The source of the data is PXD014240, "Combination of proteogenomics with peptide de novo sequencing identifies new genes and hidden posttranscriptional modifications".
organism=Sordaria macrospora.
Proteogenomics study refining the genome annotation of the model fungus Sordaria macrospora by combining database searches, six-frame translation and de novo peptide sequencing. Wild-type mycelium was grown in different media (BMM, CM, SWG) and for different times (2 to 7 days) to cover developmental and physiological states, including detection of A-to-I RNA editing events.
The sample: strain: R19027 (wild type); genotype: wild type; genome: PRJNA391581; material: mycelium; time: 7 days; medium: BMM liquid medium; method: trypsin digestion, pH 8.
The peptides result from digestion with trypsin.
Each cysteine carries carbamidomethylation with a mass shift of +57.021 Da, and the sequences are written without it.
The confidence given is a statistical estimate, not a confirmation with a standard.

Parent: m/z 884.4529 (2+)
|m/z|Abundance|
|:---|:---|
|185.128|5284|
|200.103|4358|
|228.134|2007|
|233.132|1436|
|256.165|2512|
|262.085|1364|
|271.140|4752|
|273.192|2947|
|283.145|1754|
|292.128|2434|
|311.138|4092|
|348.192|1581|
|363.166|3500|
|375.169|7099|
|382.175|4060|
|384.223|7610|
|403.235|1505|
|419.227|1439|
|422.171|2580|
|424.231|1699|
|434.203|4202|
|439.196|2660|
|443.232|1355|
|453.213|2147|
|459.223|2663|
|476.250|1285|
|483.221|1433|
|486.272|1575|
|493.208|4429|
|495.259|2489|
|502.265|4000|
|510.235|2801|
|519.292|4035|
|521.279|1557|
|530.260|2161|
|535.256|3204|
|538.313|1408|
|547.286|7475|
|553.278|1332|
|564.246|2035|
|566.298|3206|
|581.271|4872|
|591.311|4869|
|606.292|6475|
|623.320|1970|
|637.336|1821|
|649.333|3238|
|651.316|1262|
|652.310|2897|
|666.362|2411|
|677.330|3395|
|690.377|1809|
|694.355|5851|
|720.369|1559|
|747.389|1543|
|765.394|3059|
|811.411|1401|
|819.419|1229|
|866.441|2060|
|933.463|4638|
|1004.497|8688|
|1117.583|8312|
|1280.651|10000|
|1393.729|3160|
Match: LNM(+15.99)IYLANEVTQQSK
Reliability: confident
Modifications: oxidation on M3 | Formula: C76H126N20O26S | Precursor error: +2.2 ppm | Matched intensity: 27% | Protein's organism: Sordaria macrospora | Residues whose order the peaks leave open: L1-N2, T11-K15
Fragment ions: [(1280.651, "y11"), (1004.497, "y9"), (1117.583, "y10"), (375.169, "b3"), (591.311, "y5"), (933.463, "y8"), (1393.729, "y12"), (228.134, "b2"), (623.320, "a5"), (690.377, "y6"), (348.192, "int YLA"), (651.316, "b5"), (819.419, "y7")]